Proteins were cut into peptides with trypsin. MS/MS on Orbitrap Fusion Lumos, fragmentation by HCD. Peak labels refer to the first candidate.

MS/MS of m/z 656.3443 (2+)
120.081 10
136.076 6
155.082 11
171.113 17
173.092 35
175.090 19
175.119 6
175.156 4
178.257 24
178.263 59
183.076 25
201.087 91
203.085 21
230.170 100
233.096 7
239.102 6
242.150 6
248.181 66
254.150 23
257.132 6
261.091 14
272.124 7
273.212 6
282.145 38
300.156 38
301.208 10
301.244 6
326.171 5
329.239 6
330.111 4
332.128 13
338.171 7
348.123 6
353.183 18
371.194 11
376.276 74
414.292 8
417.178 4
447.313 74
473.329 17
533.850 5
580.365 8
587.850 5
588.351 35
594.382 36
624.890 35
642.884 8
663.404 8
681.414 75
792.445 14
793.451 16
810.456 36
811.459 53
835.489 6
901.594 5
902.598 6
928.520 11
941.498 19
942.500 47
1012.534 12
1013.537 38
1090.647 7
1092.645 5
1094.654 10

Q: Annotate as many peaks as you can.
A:
120.081	immonium F
171.113	internal AV
173.092	a2
175.090	internal AM-CO
183.076	b2-H2O
201.087	b2
203.085	internal AM
230.170	whole tag
233.096	internal ME-CO
242.150	internal AVA
261.091	internal ME
282.145	b3-H2O
300.156	b3
330.111	internal MES-H2O
332.128	internal AME
348.123	internal MES
353.183	b4-H2O
371.194	b4
376.276	y1
447.313	y2
594.382	y3
663.404	y4-H2O
681.414	y4
792.445	y5-H2O
810.456	y5
941.498	y6
1012.534	y7

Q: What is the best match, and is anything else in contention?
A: EAVAMESFAK[TMT6plex] (confidence 0.99)

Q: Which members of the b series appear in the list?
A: b2, b3 and b4.

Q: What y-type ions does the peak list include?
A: y1, y2, y3, y4, y5, y6 and y7.

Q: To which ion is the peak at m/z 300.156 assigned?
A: The ion at m/z 300.156 is b3, corresponding to the first 3 residues (EAV), charge 1+.

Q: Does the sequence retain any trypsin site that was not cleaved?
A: None present.